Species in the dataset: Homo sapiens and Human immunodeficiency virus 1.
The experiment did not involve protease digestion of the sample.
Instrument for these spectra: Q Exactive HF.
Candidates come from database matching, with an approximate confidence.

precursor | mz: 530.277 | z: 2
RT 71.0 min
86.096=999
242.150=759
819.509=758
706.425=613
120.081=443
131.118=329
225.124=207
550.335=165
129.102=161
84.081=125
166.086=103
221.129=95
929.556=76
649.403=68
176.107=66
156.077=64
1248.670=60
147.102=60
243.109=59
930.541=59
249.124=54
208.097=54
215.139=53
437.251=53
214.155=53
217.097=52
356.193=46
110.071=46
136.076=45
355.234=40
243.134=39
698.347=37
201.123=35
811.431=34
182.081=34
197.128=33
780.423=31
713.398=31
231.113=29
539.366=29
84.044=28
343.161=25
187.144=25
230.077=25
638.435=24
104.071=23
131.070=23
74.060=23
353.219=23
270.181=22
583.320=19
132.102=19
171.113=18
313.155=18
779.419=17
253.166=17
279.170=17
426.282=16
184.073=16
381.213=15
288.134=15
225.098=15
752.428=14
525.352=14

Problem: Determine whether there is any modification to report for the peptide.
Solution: The answer is no.

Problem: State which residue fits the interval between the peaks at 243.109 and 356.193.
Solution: Gap: 113.084 | Match: leucine or isoleucine (L/I) | Residue mass: 113.084

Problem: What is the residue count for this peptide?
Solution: 9 residues in total.

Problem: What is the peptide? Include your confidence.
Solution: FTLDNILSH
Confidence in the match: 99%

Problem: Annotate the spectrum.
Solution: L/I immonium 86.096, F immonium 120.081, a2 221.129, y1 156.077, y2 243.109, b2 249.124, y3 356.193, H immonium 110.071, y6 698.347, y7 811.431, b2-H2O 231.113, LDN internal 343.161, T immonium 74.060, y5 583.320, y2-H2O 225.098
Probable co-eluting peptide: LQIGVIRVY, 2+, precursor 530.83. Ions: y1 182.081, b2 242.150, b3 355.234, y3 437.251, y4 550.335, y5 649.403, y6 706.425, y7 819.509